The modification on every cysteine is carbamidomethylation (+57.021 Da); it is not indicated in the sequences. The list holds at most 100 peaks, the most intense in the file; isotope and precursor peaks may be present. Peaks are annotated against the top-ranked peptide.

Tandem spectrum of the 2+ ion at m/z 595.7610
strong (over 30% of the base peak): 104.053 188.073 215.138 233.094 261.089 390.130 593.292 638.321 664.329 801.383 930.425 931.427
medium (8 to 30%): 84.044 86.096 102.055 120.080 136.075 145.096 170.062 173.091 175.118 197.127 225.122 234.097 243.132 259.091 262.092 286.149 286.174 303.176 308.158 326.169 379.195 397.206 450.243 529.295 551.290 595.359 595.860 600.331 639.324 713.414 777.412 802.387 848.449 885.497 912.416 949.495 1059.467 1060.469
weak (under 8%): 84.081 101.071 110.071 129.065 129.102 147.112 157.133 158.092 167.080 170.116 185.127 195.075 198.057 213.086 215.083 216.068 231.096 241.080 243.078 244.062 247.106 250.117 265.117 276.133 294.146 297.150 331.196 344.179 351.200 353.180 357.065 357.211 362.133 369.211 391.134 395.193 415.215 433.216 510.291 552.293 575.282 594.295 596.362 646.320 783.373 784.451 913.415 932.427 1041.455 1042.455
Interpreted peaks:
y1 +R	175.12
y2 +Q	303.18
y3 +F	450.24
y4 +T	551.29
y5 +S	638.32
y6 +Y	801.38
y7 +E	930.43
y8 +E	1059.47
b2 +ME	261.09
b3 +E	390.13
y1-NH3	158.09
y2-NH3	286.15
y3-NH3	433.22
y6-H2O	783.37
y7-H2O	912.42
y8-H2O	1041.46
b2-H2O	243.08
a2	233.09
a3	362.13
internal EE-CO	231.10
internal EE-H2O	241.08
internal EE	259.09
internal FQ	276.13
Imm-E-H2O	84.04
Imm-Q	101.07
Imm-E	102.06
Imm-M	104.05
Imm-F	120.08
Imm-Y	136.08
a2 isotope	234.10
b2 isotope	262.09
b3 isotope	391.13
y4 isotope	552.29
y5 isotope	639.32
y6 isotope	802.39
y7-H2O isotope	913.42
y7 isotope	931.43
y7 2nd isotope	932.43
y8-H2O isotope	1042.46
y8 isotope	1060.47
Leading candidate: MEEYSTFQR
Certainty: confident, 99%
Elemental formula: C51H75N13O18S | Precursor mass error: +0.1 ppm | Cleavages seen: 8 of 8 | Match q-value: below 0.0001 | Protein match: Cytosolic phospholipase A2 gamma-like (LOC115595921, A0A671V3E2) | Neutral mass: 1189.507 Da
Likely co-fragmented peptide: EITALAPTTM[Oxidation]K, charge 2, m/z 596.32; its peaks: y1 147.11, b2 243.13, y2 294.15, b3 344.18, y3 395.19, b4 415.22, y5 593.29, y6 664.33, y7 777.41, y8 848.45, y9 949.50

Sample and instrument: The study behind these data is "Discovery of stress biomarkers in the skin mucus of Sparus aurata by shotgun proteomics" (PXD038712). Origin (species): Sparus aurata. Sample details: material: skin mucus; treatment: hypoxia. Enzyme used for proteolysis: trypsin. The mass spectrometer was Q Exactive.